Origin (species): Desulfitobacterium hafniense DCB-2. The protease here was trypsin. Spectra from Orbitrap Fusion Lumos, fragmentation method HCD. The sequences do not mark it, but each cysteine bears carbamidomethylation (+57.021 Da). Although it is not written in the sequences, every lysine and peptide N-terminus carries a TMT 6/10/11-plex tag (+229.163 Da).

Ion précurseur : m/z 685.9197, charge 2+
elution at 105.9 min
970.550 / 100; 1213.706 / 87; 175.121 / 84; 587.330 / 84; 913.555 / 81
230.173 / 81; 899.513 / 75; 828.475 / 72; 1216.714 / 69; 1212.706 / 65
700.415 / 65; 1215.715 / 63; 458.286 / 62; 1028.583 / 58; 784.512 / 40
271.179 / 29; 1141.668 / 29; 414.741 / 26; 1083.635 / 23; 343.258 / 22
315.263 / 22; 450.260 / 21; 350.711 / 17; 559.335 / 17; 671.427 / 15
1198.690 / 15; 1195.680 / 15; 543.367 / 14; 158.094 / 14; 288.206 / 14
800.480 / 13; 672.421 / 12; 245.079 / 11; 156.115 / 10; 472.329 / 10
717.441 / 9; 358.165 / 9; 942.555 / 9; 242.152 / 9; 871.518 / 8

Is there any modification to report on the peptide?
No modifications to list.

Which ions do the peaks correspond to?
175.121,y1
288.206,y2
472.329,y4
543.367,y5
671.427,y6
784.512,y7
913.555,y8
1028.583,y9
343.258,b1
458.286,b2
587.330,b3
700.415,b4
828.475,b5
899.513,b6
970.550,b7
1083.635,b8
158.094,y1-NH3
271.179,y2-NH3
315.263,a1
559.335,a3
672.421,a4
800.480,a5
871.518,a6
942.555,a7
242.152,LQ internal
245.079,DE internal
358.165,DEL internal
230.173,cleaved tag

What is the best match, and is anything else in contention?
1. LDELQAAILR, probability 99%

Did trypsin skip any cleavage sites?
Missed cleavages: none.

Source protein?
Glutamine--scyllo-inositol transaminase (Dhaf_4493, B8FWJ6), residues 231 to 240.

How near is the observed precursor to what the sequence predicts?
The calculated m/z is 685.9139, so the error is +8.5 ppm.

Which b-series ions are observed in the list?
b1, b2, b3, b4, b5, b6, b7 and b8.